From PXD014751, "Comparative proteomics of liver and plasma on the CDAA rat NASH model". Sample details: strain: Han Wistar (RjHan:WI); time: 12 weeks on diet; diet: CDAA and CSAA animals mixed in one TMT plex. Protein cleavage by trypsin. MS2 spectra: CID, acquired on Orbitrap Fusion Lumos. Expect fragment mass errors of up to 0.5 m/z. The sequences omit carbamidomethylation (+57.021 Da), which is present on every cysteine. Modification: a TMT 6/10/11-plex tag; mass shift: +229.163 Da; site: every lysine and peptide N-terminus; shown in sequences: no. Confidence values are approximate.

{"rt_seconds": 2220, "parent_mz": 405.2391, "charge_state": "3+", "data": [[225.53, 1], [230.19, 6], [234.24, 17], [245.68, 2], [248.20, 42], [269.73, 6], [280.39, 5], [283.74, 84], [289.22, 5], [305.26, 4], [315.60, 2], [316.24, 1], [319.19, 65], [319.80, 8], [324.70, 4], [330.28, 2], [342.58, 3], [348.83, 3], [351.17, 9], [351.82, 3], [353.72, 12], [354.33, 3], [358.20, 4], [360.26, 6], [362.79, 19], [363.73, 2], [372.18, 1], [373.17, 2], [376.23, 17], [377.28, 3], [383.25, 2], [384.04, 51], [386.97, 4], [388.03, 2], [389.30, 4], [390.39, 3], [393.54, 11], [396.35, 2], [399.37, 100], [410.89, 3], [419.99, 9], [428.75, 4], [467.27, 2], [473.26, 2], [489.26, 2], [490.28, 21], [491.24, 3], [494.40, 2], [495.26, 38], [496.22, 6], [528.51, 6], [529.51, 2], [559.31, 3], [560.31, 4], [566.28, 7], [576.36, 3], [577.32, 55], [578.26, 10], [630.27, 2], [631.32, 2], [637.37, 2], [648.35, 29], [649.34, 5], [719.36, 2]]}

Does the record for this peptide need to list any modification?
Modifications to report: none.

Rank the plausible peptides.
QHAASNK
Match confidence: confident, 99%
Not ruled out: none in contention

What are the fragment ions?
{"b2++": 248.20, "b3++": 283.74, "b4++": 319.19, "y4++": 324.70, "y5-H2O++": 351.17, "b5-H2O++": 353.72, "y5++": 360.26, "b5++": 362.79, "y1": 376.23, "y1 iso1": 377.28, "precursor-H2O+++": 399.37, "b6++ or y6-H2O++": 419.99, "y6++": 428.75, "y2-NH3": 473.26, "y2": 490.28, "y2 iso1": 491.24, "b2": 495.26, "b2 iso1": 496.22, "y3-H2O": 559.31, "y3-NH3": 560.31, "b3": 566.28, "y3": 577.32, "y3 iso1": 578.26, "b4": 637.37, "y4": 648.35, "y4 iso1": 649.34, "y5": 719.36}

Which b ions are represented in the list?
b2, b3, b4 and b5.